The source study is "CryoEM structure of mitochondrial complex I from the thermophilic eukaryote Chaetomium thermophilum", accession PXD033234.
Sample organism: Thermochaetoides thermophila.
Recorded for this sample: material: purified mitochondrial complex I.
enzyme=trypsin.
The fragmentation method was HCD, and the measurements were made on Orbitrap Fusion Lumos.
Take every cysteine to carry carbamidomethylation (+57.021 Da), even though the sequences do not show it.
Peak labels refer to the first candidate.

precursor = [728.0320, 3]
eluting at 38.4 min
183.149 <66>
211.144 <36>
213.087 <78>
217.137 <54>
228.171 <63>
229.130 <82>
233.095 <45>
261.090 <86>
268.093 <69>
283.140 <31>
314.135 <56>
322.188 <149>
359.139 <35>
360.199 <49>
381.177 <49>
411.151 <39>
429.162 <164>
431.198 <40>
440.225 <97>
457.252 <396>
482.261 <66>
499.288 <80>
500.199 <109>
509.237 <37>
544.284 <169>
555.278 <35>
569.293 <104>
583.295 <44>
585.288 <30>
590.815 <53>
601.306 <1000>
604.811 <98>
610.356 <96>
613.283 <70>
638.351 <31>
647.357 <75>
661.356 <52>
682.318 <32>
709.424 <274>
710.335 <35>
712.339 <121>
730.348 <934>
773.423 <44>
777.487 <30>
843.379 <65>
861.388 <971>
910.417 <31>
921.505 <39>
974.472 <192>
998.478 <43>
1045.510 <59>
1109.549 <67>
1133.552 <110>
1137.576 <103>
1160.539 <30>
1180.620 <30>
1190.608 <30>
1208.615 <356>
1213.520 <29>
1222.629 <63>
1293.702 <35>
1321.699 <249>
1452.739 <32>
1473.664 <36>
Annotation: 211.14 b2-NH3 | 213.09 DP internal | 228.17 b2 | 229.13 y4(2+) | 233.10 ME-CO internal | 261.09 ME internal | 283.14 PGQ internal | 314.14 PDT internal | 360.20 y3 | 429.16 PDTD internal | 431.20 y8(2+) | 440.23 y4-NH3 | 457.25 y4 | 482.26 b5-NH3 | 499.29 b5 | 500.20 PDTDA internal | 544.28 y5 | 569.29 b11(2+) | 583.30 y6-H2O | 601.31 y6 | 604.81 b12(2+) | 613.28 PDTDAL internal | 661.36 b13(2+) | 709.42 b7 | 712.34 y7-H2O | 730.35 y7 | 843.38 y8-H2O | 861.39 y8 | 921.51 b9 | 974.47 y9 | 1045.51 y10 | 1137.58 b11 | 1160.54 y11 | 1180.62 a12 | 1190.61 b12-H2O | 1208.62 b12 | 1293.70 a13 | 1321.70 b13 | 1452.74 b14 | 1473.66 y14
Proposed peptides: {"VKVGDPLPDTDALMEGSPGQR": 0.99}
Modified residues: none; Elemental formula: C92H152N26O33S; Calculated monoisotopic mass: 2181.0736 Da; Mass error: +0.3 ppm; Intensity explained: 83%; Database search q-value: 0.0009; Observed mass: 2181.074 Da